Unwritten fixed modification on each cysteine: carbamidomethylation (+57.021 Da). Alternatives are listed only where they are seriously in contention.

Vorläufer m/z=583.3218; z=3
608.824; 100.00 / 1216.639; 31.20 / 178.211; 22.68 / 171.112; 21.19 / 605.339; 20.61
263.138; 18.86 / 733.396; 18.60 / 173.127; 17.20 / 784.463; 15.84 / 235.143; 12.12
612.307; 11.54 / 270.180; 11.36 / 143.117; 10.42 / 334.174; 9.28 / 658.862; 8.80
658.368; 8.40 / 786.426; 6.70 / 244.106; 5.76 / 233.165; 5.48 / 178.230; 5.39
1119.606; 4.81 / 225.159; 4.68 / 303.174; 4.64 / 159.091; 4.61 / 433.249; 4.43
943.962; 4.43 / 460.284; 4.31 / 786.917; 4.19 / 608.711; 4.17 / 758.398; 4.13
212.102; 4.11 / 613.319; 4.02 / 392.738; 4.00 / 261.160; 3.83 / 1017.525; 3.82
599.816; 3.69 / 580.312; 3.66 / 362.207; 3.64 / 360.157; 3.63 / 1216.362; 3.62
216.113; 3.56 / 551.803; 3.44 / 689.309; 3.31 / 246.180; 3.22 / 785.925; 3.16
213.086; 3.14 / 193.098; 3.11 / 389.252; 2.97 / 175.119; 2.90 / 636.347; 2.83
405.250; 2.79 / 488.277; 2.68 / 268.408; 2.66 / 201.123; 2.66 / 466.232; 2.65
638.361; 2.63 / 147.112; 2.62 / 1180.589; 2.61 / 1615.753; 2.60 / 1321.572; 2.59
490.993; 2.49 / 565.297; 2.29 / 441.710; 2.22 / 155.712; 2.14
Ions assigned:
143.117,a2
171.112,b2
175.119,y1
235.143,internal VY-CO
263.138,internal VY
270.180,b3
303.174,y5^2
334.174,internal AVY
362.207,internal VYV
405.250,a4
433.249,b4
488.277,y8^2
599.816,y11-H2O^2
605.339,y5
608.824,y11^2
612.307,internal PGSK[GG]GA
658.368,y12^2
733.396,y7
1119.606,y10
1216.639,y11
What it could be:
1. VAVYVPGSK[GG]GAPSFVR (confidence 99%)
Modifications: a diglycine remnant of ubiquitin on K9 | Calculated mass: 1746.9417 Da | Protein match: Eukaryotic translation initiation factor 2A (EIF2A, Q9BY44) | Position in protein: 184-199 | Organism: Homo sapiens | Order taken from the database: V1-A2, G7-S8, G10-A11, P12-V15

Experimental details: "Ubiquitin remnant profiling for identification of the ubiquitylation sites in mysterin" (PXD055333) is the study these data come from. Source species: Homo sapiens. Sample conditions: strain: HEK293T; material: cells; genotype: mysterin ATPase mutant (K2426A/K2775A) overexpression; extract: K-ε-GG ubiquitin remnant peptide enrichment. Peptides were produced with trypsin as the protease. Acquired on Orbitrap Fusion Lumos with HCD.